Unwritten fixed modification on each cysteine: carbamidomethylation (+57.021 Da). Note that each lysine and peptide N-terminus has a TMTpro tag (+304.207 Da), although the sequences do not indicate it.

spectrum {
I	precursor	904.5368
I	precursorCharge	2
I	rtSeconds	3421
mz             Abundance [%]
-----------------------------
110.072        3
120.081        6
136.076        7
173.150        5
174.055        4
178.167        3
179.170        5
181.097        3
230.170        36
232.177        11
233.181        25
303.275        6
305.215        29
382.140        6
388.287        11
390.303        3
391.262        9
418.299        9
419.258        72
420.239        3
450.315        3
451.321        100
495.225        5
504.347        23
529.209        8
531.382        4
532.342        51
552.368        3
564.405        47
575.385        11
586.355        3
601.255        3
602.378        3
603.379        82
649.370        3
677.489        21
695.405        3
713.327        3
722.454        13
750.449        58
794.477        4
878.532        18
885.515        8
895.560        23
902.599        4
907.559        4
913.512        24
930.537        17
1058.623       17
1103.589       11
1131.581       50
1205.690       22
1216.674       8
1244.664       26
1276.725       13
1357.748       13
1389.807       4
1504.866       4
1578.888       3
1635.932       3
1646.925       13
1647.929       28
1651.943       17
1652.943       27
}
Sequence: NLAFYW(+31.99)ILK
Conf.: very likely, 90%
Other contenders: nothing close
Monoisotopic mass: 1807.0529 Da | Intensity explained: 74% | Bonds covered: 8 of 8 | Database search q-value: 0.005 | Order not fixed by the main ion series: none
Fragment annotation:
451.321: y1
603.379: b3
419.258: b1
750.449: b4
532.342: b2
1131.581: b6
564.405: y2
305.215: intact tag
1244.664: b7
913.512: b5
895.560: y4
504.347: a2
1205.690: y6
677.489: y3
878.532: y4-NH3
1058.623: y5
1276.725: y7
1357.748: b8
722.454: a4
575.385: a3
1103.589: a6
391.262: a1
885.515: a5
529.209: int(FYW(+31.99))
1216.674: a7
136.076: Imm-Y
382.140: int(YW(+31.99))
120.081: Imm-F
495.225: int(YW(+31.99)I)
1389.807: y8
586.355: b3-NH3
695.405: y8²⁺

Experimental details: The sample material stems from Homo sapiens. Thermal proteome profiling of 20 childhood B cell precursor acute lymphoblastic leukemia cell lines was used to detect functional proteoform groups from peptide melting curves and to link proteoform thermal stability to drug sensitivity. Each TMTpro 16-plex set combines eight heating temperatures (41–63 °C) of two cell lines and was deeply fractionated by HiRIEF before LC-MS/MS. Digest: trypsin. Instrument: Q Exactive HF, HCD.